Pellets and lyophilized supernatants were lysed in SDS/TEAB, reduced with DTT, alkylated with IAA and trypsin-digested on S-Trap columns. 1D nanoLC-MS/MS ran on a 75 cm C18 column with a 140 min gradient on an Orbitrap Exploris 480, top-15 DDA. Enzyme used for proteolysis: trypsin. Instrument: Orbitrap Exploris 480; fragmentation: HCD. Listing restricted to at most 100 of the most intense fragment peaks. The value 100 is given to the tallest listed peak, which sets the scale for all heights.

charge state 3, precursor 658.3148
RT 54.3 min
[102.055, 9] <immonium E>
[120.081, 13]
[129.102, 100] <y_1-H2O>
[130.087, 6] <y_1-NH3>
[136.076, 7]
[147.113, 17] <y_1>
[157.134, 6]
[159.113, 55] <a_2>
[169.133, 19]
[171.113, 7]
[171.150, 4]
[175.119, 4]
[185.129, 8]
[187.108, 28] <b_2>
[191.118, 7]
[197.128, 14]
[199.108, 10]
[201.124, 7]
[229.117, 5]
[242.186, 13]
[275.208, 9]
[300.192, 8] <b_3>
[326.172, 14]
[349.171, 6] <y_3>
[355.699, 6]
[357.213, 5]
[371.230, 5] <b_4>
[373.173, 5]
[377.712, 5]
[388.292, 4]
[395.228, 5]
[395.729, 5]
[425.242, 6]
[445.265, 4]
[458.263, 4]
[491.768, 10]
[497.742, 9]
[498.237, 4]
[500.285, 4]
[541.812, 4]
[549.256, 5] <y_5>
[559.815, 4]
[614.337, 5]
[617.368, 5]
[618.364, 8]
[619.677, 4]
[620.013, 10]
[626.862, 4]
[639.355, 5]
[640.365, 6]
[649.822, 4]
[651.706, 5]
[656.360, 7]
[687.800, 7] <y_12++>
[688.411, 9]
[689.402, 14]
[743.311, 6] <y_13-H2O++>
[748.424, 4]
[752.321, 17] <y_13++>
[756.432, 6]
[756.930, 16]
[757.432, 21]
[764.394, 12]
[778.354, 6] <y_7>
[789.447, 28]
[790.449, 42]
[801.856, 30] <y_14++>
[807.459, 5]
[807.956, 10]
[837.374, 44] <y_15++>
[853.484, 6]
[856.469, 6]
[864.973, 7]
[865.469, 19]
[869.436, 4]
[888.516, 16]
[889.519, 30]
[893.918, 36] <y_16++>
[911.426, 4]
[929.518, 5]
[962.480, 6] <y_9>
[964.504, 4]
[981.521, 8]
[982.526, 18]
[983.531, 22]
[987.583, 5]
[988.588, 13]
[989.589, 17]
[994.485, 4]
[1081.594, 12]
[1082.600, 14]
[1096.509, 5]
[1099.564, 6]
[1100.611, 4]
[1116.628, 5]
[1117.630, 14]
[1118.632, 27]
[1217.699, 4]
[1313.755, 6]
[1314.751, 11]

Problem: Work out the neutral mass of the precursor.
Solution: The calculation (m/z − 1.00728) × 3 returns 1971.923 Da.

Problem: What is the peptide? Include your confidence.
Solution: SVIAVEC[Carbamidomethyl]DHALTQAESDK
Confidence in the match: near certain